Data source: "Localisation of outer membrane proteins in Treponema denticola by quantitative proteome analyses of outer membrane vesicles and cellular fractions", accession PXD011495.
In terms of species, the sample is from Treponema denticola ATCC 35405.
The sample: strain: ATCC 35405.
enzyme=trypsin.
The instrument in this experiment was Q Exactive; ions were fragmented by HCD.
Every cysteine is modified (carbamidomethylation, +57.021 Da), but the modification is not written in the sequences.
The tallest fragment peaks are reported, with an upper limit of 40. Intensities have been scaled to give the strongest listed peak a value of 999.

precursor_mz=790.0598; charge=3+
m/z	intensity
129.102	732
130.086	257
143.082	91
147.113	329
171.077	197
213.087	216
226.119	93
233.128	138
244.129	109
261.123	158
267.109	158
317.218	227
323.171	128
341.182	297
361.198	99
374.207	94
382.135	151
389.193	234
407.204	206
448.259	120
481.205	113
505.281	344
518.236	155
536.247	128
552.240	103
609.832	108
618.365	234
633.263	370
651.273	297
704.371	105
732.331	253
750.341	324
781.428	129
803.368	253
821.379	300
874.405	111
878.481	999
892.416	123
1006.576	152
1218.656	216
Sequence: [Acetyl]-AGVHEDVAAGSNPDKPYLGMGLK [90%]
Modifications: acetylation on the N-terminus
Chemical formula: C103H162N28O34S
Monoisotopic mass: 2367.1529 Da
Error: +2.0 ppm
Intensity explained: 94%
Bond coverage: 16 of 22
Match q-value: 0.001
Measured neutral mass: 2367.158 Da
Stretches of unproven order: A1-G2, V3-H4, G10-N12, P13-D14, G21-L22
Fragment assignments:
129.102	y1-H2O
130.086	y1-NH3
143.082	a2
147.113	y1
171.077	b2
213.087	int PD
233.128	int PY-CO
244.129	int DK
261.123	int PY
267.109	int HE
317.218	y3
341.182	int PDK
374.207	int PYL
382.135	int HED
389.193	b4-H2O
407.204	b4
448.259	y4
481.205	int VHED
505.281	y5
518.236	b5-H2O
536.247	b5
609.832	y11++
618.365	y6
633.263	b6-H2O
651.273	b6
732.331	b7-H2O
750.341	b7
781.428	y7
803.368	b8-H2O
821.379	b8
874.405	b9-H2O
878.481	y8
892.416	b9
1006.576	y9
1218.656	y11